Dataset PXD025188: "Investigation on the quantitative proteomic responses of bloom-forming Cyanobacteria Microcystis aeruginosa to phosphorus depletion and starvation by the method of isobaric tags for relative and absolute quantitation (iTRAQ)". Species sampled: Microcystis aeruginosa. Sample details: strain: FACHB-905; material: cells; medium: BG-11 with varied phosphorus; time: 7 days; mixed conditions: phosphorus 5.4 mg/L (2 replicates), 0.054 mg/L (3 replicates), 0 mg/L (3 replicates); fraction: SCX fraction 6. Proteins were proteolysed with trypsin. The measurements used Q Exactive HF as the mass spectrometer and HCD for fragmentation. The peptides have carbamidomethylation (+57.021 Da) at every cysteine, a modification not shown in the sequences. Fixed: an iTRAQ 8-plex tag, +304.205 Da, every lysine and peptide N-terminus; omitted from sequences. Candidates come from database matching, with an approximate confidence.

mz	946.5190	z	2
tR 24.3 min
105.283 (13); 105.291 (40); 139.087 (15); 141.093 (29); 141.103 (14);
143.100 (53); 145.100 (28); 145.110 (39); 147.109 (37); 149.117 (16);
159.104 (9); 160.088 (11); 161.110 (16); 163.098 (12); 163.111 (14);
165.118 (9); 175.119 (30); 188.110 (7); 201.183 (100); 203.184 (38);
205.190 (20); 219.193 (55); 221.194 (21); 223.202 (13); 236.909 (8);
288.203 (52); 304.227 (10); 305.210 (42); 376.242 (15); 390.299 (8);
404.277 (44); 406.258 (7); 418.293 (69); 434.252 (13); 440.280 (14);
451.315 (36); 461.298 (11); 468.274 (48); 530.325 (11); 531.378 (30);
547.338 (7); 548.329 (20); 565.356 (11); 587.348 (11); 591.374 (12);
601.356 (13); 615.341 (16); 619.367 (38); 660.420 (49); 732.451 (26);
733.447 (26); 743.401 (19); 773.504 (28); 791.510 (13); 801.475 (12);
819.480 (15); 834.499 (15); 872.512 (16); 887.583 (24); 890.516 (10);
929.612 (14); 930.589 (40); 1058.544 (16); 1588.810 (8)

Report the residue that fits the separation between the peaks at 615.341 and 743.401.
Difference 128.060, in line with glutamine (Q) (residue mass 128.059).

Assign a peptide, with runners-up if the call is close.
  YFQTVDTPANK (confident, 99%)

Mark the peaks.
305.21,whole tag
440.28,a(1)
451.32,y(1)
468.27,b(1)
548.33,y(2)-NH3
565.36,y(2)
587.35,a(2)
615.34,b(2)
619.37,y(3)-NH3
733.45,y(4)
743.40,b(3)
834.50,y(5)
1058.54,b(6)

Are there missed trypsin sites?
No, none.